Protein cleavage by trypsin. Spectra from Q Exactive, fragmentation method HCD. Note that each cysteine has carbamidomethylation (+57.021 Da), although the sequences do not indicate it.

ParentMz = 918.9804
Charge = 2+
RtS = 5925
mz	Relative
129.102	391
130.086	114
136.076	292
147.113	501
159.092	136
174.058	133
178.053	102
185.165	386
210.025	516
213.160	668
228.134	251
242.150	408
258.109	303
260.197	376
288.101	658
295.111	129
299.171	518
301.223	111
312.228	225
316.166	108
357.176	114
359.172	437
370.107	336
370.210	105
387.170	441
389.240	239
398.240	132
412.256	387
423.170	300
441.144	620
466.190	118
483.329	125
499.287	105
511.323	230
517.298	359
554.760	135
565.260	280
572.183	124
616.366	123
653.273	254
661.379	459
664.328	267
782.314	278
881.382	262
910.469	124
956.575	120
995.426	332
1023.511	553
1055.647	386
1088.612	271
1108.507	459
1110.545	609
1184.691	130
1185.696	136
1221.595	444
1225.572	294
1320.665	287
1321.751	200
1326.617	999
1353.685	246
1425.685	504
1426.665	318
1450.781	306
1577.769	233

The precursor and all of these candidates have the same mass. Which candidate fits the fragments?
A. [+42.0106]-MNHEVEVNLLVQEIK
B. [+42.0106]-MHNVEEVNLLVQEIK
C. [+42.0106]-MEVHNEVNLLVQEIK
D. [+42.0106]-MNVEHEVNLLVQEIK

D fits best. Matched b and y ion counts: 19 for A, 18 for B, 18 for C and 23 for D.

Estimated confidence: 99%
Fragment assignments:
129.102,y1-H2O
130.086,y1-NH3
147.113,y1
174.058,b1
185.165,internal LV-CO
213.160,internal LV
228.134,internal NL
258.109,internal QE
260.197,y2
288.101,b2
357.176,internal VQE
359.172,a3
387.170,b3
389.240,y3
499.287,y4-H2O
517.298,y4
554.760,b9^2
616.366,y5
653.273,b5
661.379,y11^2
782.314,b6
881.382,b7
910.469,precursor-NH3^2
956.575,y8
995.426,b8
1055.647,y9
1108.507,b9
1184.691,y10
1185.696,y10 iso1
1221.595,b10
1320.665,b11
1321.751,y11
1450.781,y12
1577.769,b13